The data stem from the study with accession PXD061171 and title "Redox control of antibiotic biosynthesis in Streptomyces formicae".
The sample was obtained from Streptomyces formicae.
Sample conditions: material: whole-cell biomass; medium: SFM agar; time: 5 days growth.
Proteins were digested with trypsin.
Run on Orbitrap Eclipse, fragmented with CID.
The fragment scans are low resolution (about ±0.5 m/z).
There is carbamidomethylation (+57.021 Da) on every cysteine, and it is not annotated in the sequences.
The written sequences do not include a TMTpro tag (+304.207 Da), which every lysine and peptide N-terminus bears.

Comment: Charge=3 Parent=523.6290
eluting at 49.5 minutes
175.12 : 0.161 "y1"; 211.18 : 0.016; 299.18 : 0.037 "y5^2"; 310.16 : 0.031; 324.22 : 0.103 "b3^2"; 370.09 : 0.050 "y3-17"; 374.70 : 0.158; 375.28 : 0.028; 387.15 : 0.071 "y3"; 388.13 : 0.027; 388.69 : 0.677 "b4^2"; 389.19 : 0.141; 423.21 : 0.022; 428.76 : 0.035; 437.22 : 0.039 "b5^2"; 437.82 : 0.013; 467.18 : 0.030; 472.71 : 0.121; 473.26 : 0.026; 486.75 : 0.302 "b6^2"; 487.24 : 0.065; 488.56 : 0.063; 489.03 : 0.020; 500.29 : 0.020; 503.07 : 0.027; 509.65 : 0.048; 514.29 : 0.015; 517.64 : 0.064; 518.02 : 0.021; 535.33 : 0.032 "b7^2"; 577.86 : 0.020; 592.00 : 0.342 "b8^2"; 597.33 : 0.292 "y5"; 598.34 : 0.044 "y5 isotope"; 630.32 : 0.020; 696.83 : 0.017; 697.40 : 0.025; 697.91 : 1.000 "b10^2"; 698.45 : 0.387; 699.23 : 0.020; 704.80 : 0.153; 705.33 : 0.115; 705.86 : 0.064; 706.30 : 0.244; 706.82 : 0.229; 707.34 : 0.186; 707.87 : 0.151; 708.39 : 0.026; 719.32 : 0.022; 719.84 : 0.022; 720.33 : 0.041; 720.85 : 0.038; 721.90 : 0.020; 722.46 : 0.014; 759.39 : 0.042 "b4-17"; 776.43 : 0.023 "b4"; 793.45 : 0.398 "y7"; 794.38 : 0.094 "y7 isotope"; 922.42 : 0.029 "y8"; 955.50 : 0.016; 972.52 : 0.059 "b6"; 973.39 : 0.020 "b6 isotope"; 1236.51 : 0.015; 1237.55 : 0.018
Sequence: RGEEPVPLPDR
Confidence: 0.99
Mods: only the fixed ones | Monoisotopic mass: 1567.8643 Da | Share of listed intensity explained: 57% | Bonds covered: 7 of 10 | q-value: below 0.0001 | Precursor neutral mass: 1567.865 Da